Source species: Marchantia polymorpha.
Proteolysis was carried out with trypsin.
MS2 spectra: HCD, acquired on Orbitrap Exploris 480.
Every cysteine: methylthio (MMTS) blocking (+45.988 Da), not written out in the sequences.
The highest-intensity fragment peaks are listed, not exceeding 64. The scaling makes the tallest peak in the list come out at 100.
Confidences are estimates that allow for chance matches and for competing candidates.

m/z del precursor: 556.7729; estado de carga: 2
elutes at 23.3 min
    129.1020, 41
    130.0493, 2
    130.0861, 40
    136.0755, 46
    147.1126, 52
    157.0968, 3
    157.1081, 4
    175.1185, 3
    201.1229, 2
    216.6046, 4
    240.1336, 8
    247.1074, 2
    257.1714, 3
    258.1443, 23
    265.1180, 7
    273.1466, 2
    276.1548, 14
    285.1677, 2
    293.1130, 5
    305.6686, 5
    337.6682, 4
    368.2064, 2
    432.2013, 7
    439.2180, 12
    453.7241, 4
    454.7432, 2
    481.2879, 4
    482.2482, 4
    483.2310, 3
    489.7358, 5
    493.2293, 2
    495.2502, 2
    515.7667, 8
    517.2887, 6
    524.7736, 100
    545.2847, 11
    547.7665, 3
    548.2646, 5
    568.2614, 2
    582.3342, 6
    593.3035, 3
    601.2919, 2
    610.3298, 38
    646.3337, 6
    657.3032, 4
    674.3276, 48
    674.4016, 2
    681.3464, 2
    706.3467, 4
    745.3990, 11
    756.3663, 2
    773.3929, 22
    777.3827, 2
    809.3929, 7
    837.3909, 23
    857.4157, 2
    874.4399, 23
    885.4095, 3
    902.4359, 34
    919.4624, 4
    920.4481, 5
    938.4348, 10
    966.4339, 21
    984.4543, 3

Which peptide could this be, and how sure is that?
RQM[Oxidation]LEYEK
Certainty: confident, 99%
Next best: none found

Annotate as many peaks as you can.
147.1126 [y1] | 276.1548 [y2] | 439.2180 [y3] | 568.2614 [y4] | 681.3464 [y5] | 285.1677 [b2] | 432.2013 [b3] | 545.2847 [b4] | 273.1466 [b4++] | 674.3276 [b5] | 337.6682 [b5++] | 837.3909 [b6] | 966.4339 [b7] | 129.1020 [y1-H2O] | 130.0861 [y1-NH3] | 258.1443 [y2-H2O] | 938.4348 [y7-H2O] | 368.2064 [b3-CH4SO] | 481.2879 [b4-CH4SO] | 610.3298 [b5-CH4SO] | 657.3032 [b5-NH3] | 773.3929 [b6-CH4SO] | 902.4359 [b7-CH4SO] | 257.1714 [a2] | 517.2887 [a4] | 646.3337 [a5] | 809.3929 [a6] | 524.7736 [parent-CH4SO++] | 547.7665 [parent-H2O++] | 548.2646 [parent-NH3++] | 265.1180 [internal EY-CO] | 293.1130 [internal EY] | 136.0755 [imm(Y)]

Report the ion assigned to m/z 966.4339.
That's b7 at m/z 966.4339, in other words the first 7 residues (RQMLEYE), charge 1+.

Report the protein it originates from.
RRM domain-containing protein (AXG93_412s1230, A0A176VMV3), residues 863 to 870; the same sequence is also encoded elsewhere (other genes: 1).

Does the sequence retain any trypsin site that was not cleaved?
1, after R1.